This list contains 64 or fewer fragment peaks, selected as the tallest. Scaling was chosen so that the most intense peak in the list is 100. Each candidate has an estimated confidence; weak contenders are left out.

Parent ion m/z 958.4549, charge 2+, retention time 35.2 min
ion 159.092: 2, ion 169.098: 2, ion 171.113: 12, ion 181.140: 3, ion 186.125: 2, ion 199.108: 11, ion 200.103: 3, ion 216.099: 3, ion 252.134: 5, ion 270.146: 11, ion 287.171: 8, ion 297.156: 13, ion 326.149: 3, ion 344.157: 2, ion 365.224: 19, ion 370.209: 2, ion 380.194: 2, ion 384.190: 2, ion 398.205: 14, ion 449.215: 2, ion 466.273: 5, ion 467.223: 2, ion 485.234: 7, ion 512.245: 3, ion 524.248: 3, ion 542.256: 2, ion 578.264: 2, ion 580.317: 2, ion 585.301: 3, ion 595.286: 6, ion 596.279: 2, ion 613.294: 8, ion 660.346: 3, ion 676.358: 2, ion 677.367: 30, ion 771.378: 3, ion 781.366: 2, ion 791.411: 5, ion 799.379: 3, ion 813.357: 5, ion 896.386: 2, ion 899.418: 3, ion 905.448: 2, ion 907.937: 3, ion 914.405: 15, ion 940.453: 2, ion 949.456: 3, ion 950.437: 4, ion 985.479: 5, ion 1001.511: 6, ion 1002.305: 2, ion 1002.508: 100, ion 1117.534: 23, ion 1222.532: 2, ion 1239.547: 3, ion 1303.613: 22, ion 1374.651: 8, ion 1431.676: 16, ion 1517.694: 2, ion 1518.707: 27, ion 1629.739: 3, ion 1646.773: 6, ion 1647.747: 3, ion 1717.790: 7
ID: TPAQSGAWDPNNPNTPSR[+6.0201]
Match probability: 0.99
Other possibilities: -
Modifications: a heavy SILAC label on R18
Chemical formula: C74[13C]6H120N26O29
Share of listed intensity explained: 91%
Cleavages seen: 16 of 17
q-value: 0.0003
From protein: Transcription elongation factor SPT5 (SUPT5H, O00267)
Taxon: Homo sapiens
Measured neutral mass: 1914.895 Da
Stretches of unproven order: P16-S17
Fragment ions:
ion 159.092: 2 imm W, ion 169.098: 2 internal PA, ion 171.113: 12 a2, ion 181.140: 3 y1, ion 186.125: 2 ?, ion 199.108: 11 b2, ion 200.103: 3 internal AQ, ion 216.099: 3 internal QS, ion 252.134: 5 b3-18, ion 270.146: 11 b3, ion 287.171: 8 ?, ion 297.156: 13 internal PAQ, ion 326.149: 3 internal PNN, ion 344.157: 2 internal AQSG, ion 365.224: 19 y3, ion 370.209: 2 a4, ion 380.194: 2 b4-18, ion 384.190: 2 internal PAQS, ion 398.205: 14 b4, ion 449.215: 2 ?, ion 466.273: 5 y4, ion 467.223: 2 b5-18, ion 485.234: 7 b5, ion 512.245: 3 internal PAQSGA, ion 524.248: 3 b6-18, ion 542.256: 2 b6, ion 578.264: 2 ?, ion 580.317: 2 y5, ion 585.301: 3 a7, ion 595.286: 6 b7-18, ion 596.279: 2 ?, ion 613.294: 8 b7, ion 660.346: 3 y6-17, ion 676.358: 2 ?, ion 677.367: 30 y6, ion 771.378: 3 a8, ion 781.366: 2 b8-18, ion 791.411: 5 y7, ion 799.379: 3 b8, ion 813.357: 5 ?, ion 896.386: 2 b9-18, ion 899.418: 3 y17-17(2+), ion 905.448: 2 y8, ion 907.937: 3 y17(2+), ion 914.405: 15 b9, ion 940.453: 2 ?, ion 949.456: 3 prec-18(2+), ion 950.437: 4 ?, ion 985.479: 5 y9-17, ion 1001.511: 6 ?, ion 1002.305: 2 ?, ion 1002.508: 100 y9, ion 1117.534: 23 y10, ion 1222.532: 2 ?, ion 1239.547: 3 b12, ion 1303.613: 22 y11, ion 1374.651: 8 y12, ion 1431.676: 16 y13, ion 1517.694: 2 ?, ion 1518.707: 27 y14, ion 1629.739: 3 y15-17, ion 1646.773: 6 y15, ion 1647.747: 3 ?, ion 1717.790: 7 y16

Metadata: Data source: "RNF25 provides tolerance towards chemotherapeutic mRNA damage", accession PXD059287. Organism(s): Homo sapiens. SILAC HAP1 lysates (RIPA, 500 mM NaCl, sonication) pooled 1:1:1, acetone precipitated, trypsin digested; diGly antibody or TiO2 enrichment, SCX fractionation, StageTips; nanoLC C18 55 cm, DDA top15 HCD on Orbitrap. Sample details: strain: HAP1; material: cells; dose: 5 µM; time: 4 hours; extract: diGly (ubiquitin remnant) peptide enrichment. Proteins were proteolysed with trypsin. For these measurements the instrument was Q Exactive Plus and fragmentation was done by HCD.